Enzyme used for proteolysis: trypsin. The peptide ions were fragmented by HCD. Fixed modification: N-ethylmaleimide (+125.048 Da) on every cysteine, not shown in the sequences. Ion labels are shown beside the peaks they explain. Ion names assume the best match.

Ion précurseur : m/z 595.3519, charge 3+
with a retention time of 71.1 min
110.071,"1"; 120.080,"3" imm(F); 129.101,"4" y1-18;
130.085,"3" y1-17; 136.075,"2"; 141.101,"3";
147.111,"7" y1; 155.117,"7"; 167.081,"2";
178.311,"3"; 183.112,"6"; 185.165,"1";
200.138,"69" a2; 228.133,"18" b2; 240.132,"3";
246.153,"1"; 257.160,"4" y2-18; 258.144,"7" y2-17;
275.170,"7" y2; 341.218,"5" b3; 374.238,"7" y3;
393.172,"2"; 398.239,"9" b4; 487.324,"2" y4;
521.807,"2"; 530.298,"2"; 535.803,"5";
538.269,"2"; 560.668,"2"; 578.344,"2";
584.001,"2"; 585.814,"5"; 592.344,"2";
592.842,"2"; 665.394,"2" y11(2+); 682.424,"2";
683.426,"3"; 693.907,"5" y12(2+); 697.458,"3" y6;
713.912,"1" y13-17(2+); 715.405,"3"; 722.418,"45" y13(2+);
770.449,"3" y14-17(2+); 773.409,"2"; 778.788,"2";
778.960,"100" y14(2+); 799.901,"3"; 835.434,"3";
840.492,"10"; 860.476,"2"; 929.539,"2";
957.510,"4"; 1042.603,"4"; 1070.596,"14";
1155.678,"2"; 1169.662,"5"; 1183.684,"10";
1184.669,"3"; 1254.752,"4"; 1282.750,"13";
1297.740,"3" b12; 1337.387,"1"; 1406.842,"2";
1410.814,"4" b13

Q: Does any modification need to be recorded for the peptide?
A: No modification to report.

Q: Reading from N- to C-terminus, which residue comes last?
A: Residue: lysine (K).

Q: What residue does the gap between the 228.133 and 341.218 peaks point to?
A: The gap equals 113.085 and corresponds to leucine or isoleucine (L/I), which has a residue mass of 113.084.

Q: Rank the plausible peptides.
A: NILGGTVFREPIIVQK, 0.99

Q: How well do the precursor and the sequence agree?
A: With a calculated m/z of 595.3525, the error comes to -1.0 ppm.

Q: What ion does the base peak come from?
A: What appears at m/z 778.960 is y14(2+), namely the last 14 residues (LGGTVFREPIIVQK), charge 2+.